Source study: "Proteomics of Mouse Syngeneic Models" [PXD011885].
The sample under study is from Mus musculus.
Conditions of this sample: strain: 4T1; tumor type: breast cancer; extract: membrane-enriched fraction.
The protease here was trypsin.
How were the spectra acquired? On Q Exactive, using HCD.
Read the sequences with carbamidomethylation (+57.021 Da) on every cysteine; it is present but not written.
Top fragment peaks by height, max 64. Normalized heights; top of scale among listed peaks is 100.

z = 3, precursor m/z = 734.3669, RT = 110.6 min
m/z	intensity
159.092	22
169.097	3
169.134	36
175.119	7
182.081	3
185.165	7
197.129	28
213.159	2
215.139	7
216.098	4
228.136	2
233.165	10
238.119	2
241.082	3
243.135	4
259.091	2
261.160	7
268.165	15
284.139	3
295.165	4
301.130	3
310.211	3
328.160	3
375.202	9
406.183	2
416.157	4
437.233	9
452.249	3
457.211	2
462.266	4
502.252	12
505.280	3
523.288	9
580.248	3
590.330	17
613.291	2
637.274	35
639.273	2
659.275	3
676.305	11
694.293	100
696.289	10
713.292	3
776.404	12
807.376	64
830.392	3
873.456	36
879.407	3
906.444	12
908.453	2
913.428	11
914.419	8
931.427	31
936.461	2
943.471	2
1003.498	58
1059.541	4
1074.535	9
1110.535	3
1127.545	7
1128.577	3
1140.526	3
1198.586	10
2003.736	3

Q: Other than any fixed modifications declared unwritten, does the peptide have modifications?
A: No, none.

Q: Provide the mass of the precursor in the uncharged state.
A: Subtract 1.00728 from the m/z and multiply the result by 3: 2200.079 Da.

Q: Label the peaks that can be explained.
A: {"y1 +R": 175.119, "y3 +CA": 406.183, "y5 +SS": 580.248, "y6 +G": 637.274, "y7 +G": 694.293, "y8 +I": 807.376, "y9 +V": 906.444, "y10 +P": 1003.498, "y10^2+": 502.252, "y11 +A": 1074.535, "b2 +FL": 261.160, "b3 +N": 375.202, "b5 +WD": 676.305, "b8 +PGT": 931.427, "b10 +PV": 1127.545, "b11 +A": 1198.586, "b5-NH3": 659.275, "a2": 233.165, "internal AP": 169.097, "internal PV-CO": 169.134, "internal VI-CO": 185.165, "internal PV": 197.129, "internal VI": 213.159, "internal LN": 228.136, "internal PVA": 268.165, "internal NW": 301.130, "internal PVI": 310.211, "internal NWD": 416.157, "internal PGTPV": 452.249, "internal PGTPVA": 523.288, "immonium W": 159.092}

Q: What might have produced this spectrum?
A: FLNWDPGTPVAPVIGGSSCAR
Confidence: almost certain
Alternative assignments: n/a

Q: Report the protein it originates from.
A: Lymphocyte antigen 75 (Ly75, Q60767), residues 299 to 319.